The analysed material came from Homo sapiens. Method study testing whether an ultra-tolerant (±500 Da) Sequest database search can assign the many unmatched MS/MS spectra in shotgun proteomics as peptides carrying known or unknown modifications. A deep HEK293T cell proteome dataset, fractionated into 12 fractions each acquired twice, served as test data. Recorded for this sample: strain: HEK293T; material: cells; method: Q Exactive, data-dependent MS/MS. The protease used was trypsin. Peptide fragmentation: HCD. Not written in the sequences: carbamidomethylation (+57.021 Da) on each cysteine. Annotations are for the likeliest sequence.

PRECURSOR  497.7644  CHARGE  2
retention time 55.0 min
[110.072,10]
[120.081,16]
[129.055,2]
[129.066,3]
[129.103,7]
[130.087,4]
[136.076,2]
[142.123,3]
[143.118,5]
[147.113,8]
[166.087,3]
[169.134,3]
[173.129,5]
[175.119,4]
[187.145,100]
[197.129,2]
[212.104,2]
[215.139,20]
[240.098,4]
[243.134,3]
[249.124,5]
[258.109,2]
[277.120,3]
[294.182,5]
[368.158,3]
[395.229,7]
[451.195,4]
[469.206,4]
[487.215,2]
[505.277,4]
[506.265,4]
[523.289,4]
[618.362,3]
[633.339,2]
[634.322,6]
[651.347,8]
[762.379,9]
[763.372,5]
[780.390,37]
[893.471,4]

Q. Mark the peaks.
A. 147.113 y1 +K; 294.182 y2 +F; 395.229 y3 +T; 523.289 y4 +Q; 651.347 y5 +Q; 780.390 y6 +Q(deam); 893.471 y7 +L; 215.139 b2 +TL; 129.103 y1-H2O; 130.087 y1-NH3; 505.277 y4-H2O; 506.265 y4-NH3; 633.339 y5-H2O; 634.322 y5-NH3; 762.379 y6-H2O; 197.129 b2-H2O; 187.145 a2; 243.134 int(LQ(deam)); 249.124 int(TF); 258.109 int(Q(deam)Q); 487.215 int(Q(deam)QQT); 120.081 immonium F

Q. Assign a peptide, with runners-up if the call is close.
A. TLQ(deam)QQTFK, probability 99%